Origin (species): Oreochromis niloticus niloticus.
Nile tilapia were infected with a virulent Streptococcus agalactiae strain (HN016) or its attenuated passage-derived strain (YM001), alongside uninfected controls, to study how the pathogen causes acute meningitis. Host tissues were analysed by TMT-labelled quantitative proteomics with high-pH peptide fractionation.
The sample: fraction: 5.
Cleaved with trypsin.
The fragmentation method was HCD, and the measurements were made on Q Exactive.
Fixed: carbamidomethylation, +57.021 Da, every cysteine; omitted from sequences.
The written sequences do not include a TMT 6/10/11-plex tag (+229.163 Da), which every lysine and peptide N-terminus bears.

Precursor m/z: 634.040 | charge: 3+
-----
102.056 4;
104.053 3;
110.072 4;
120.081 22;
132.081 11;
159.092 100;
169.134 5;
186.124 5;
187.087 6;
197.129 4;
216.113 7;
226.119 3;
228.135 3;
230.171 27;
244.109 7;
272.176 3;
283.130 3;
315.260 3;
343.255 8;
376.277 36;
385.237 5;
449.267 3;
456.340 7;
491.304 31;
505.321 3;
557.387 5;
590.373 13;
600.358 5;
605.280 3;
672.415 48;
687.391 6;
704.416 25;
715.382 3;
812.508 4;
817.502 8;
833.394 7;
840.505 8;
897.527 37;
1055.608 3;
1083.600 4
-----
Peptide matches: {"ILTDPAGWLNVDK": "99%"}
Formula: C82[13C]8H144N18[15N]2O24
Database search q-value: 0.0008
Measured neutral mass: 1899.098 Da
Order not fixed by the main ion series: P5-A6
Interpreted peaks:
376.28	y1
491.30	y2
590.37	y3
704.42	y4
817.50	y5
343.26	b1
456.34	b2
557.39	b3
672.42	b4
840.51	b6
897.53	b7
1083.60	b8
687.39	y4-NH3
315.26	a1
812.51	a6
1055.61	a8
216.11	int GW-CO
226.12	int PAG
228.14	int LN
244.11	int GW
159.09	immonium W
230.17	intact tag